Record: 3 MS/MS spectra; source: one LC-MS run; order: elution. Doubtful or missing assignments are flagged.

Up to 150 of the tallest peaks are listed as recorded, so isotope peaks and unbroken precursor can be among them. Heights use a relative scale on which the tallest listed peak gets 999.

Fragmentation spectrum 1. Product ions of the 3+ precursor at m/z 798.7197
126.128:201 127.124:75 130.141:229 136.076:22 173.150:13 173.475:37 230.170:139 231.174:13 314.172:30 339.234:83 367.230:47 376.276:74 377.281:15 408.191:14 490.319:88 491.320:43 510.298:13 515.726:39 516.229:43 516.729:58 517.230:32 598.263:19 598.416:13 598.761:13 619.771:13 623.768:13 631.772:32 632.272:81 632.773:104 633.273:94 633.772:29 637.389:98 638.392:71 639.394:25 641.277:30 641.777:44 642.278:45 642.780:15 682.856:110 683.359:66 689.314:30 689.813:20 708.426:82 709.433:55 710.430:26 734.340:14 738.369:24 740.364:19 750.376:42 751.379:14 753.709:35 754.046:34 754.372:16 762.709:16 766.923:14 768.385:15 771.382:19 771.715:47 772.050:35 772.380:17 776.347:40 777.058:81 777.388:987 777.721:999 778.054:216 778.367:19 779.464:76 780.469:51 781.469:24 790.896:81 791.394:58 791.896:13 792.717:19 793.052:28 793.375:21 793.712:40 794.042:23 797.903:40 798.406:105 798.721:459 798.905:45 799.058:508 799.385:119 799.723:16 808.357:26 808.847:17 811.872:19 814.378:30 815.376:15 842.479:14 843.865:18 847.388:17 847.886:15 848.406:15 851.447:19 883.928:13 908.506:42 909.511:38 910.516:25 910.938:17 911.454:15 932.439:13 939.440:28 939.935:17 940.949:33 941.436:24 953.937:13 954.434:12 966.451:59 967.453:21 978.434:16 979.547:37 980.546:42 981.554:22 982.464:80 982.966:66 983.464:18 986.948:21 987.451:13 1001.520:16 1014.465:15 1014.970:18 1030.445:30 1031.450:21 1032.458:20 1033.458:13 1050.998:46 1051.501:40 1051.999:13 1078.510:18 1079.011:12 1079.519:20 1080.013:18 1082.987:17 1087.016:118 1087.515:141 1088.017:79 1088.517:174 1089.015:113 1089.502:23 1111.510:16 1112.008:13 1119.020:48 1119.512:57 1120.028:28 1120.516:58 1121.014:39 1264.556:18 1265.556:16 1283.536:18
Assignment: (+229.16)-HM(+15.99)NADTDYSIAEAAFNK(+229.16) + a sodium ion in place of a proton (+21.982 Da) (site open)
Confidence in the match: high, 90%
Other contenders: none found
Species: Escherichia coli; Precursor neutral mass: 2393.137 Da
Explained peaks: reporter (126.128), reporter (127.124), reporter (130.141), imm. Y (136.076), whole tag (230.170), whole tag M+1 (231.174), a1 (339.234), b1 (367.230), y1 (376.276), y1 M+1 (377.281), y2 (490.319), y2 M+1 (491.320), b7²⁺ (515.726), b7²⁺ M+1 (516.229), b9-H2O²⁺ (631.772), b9-NH3²⁺ (632.272), b9-NH3²⁺ M+1 (632.773), b9-NH3²⁺ M+2 (633.273), b9-NH3²⁺ M+3 (633.772), y3 (637.389), y3 M+1 (638.392), y3 M+2 (639.394), y10²⁺ (682.856), y10²⁺ M+1 (683.359), y4 (708.426), y4 M+1 (709.433), y4 M+2 (710.430), y11²⁺ (740.364), b5-CH4SO (750.376), b5-CH4SO M+1 (751.379), prec-CH4SO³⁺ (777.388), prec-CH4SO³⁺ M+1 (777.721), prec-CH4SO³⁺ M+2 (778.054), y5 (779.464), y5 M+1 (780.469), y5 M+2 (781.469), y12²⁺ (790.896), y12²⁺ M+1 (791.394), y12²⁺ M+2 (791.896), prec-H2O³⁺ (792.717), prec-H2O³⁺ M+1 (793.052), prec³⁺ (798.721), prec³⁺ M+1 (799.058), b12²⁺ (808.357), b5 (814.378), b5 M+1 (815.376), b13²⁺ (843.865), y13²⁺ (848.406), y14²⁺ (883.928), y15-NH3²⁺ (932.439), y15²⁺ (940.949), b7-CH4SO (966.451), b7-CH4SO M+1 (967.453), y16-CH4SO²⁺ (982.464), y16-CH4SO²⁺ M+1 (982.966), y16-CH4SO²⁺ M+2 (983.464), y7 (1001.520), y16²⁺ (1014.465), y16²⁺ M+1 (1014.970), b7 (1030.445), b7 M+1 (1031.450), b7 M+2 (1032.458), b7 M+3 (1033.458)

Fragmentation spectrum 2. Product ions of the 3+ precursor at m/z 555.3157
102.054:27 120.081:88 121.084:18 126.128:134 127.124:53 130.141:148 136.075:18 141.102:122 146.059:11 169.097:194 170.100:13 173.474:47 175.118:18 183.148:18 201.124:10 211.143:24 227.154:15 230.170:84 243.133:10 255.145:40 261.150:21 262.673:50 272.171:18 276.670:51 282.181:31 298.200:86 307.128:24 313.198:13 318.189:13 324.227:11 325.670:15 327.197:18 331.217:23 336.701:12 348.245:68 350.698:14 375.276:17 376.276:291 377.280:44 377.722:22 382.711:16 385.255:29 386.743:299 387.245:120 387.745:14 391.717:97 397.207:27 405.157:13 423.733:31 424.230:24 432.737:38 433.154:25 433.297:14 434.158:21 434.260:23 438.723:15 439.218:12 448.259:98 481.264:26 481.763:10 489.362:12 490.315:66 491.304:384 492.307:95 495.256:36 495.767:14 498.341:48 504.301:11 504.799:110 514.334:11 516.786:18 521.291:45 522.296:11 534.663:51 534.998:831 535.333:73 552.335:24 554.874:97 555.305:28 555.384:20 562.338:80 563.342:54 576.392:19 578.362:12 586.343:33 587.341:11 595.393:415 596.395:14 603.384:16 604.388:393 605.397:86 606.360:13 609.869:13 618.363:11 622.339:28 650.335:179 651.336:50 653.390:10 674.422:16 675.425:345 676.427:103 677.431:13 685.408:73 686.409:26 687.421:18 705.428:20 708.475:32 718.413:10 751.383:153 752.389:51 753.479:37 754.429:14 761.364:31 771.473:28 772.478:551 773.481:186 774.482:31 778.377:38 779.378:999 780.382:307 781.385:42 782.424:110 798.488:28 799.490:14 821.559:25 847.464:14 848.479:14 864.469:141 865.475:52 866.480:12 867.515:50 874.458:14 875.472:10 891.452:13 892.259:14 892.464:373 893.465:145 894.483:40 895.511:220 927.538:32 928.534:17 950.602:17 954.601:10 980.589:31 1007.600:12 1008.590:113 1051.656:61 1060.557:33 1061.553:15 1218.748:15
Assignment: (+229.16)-TW(+3.99)EEIPALDK(+229.16)
Confidence in the match: high, 90%
Other contenders: none found
Bonds covered: 9 of 9; Species: Escherichia coli; Precursor neutral mass: 1662.925 Da; Order taken from the database: none
Explained peaks: imm. E (102.054), reporter (126.128), reporter (127.124), reporter (130.141), int. PA-CO (141.102), int. PA (169.097), int. PA M+1 (170.100), int. IP-CO (183.148), int. IP (211.143), whole tag (230.170), int. EI (243.133), int. IPA (282.181), b1 (331.217), y1 (376.276), y1 M+1 (377.280), y5²⁺ (386.743), y5²⁺ M+1 (387.245), y5²⁺ M+2 (387.745), int. PALD (397.207), y2 (491.304), y2 M+1 (492.307), b2 (521.291), b2 M+1 (522.296), y3 (604.388), y3 M+1 (605.397), a3 (622.339), b3 (650.335), b3 M+1 (651.336), y4 (675.425), y4 M+1 (676.427), y4 M+2 (677.431), a4 (751.383), a4 M+1 (752.389), b4-H2O (761.364), y5 (772.478), y5 M+1 (773.481), y5 M+2 (774.482), b4 (779.378), b4 M+1 (780.382), b4 M+2 (781.385), a5 (864.469), a5 M+1 (865.475), a5 M+2 (866.480), b5-H2O (874.458), b5 (892.464), b5 M+1 (893.465), b7 (1060.557), b7 M+1 (1061.553)

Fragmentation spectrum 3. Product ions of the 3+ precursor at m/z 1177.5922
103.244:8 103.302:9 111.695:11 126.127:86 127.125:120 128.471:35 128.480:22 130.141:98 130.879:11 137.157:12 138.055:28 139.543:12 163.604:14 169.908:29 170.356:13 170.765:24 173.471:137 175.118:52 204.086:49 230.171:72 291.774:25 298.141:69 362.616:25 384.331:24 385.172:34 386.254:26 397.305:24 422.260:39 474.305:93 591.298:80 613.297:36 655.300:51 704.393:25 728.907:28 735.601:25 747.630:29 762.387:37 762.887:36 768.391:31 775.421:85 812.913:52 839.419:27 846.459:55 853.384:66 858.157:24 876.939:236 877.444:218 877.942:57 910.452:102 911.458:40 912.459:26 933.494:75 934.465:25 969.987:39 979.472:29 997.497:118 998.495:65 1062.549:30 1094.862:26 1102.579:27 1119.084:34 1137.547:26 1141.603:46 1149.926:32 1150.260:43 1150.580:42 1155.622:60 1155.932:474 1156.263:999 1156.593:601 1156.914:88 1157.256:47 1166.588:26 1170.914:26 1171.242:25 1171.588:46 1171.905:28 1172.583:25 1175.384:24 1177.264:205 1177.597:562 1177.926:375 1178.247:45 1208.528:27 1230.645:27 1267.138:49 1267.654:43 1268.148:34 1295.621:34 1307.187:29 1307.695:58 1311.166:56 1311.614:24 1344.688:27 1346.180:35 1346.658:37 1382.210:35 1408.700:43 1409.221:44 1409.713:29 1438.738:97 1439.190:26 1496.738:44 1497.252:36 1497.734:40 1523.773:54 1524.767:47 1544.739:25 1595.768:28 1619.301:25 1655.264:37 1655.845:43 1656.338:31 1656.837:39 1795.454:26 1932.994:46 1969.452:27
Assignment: (+229.16)-M(+15.99)YDLAASPAEILAADGATPTK(+229.16)DNC(+47.98)DSVIR
Confidence in the match: very low, 30%
Other contenders: anything else - moderate, 70%
Precursor neutral mass: 3529.755 Da
Explained peaks: reporter (126.127), reporter (127.125), reporter (130.141), y1 (175.118), whole tag (230.171), y4 (474.305), b3-CH4SO (591.298), b3 (655.300), b4 (768.391), b5-CH4SO (775.421), b5 (839.419), b6-CH4SO (846.459), b6 (910.452), b6 M+1 (911.458), b6 M+2 (912.459), b7-CH4SO (933.494), b7-H2O (979.472), b7 (997.497), b7 M+1 (998.495), y18²⁺ (1062.549), y19²⁺ (1119.084), prec-CH4SO³⁺ (1156.263), prec-CH4SO³⁺ M+1 (1156.593), prec-NH3³⁺ (1171.905), prec³⁺ (1177.597), prec³⁺ M+1 (1177.926), y23²⁺ (1311.166), y24²⁺ (1346.658), y25²⁺ (1382.210), y26²⁺ (1438.738)

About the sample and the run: Taxonomy: Chlamydomonas reinhardtii. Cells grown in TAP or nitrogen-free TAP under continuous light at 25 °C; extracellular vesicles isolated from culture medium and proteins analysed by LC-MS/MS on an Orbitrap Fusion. Recorded for this sample: material: extracellular vesicles from culture medium. Digest: trypsin. Instrument: Orbitrap Fusion, HCD.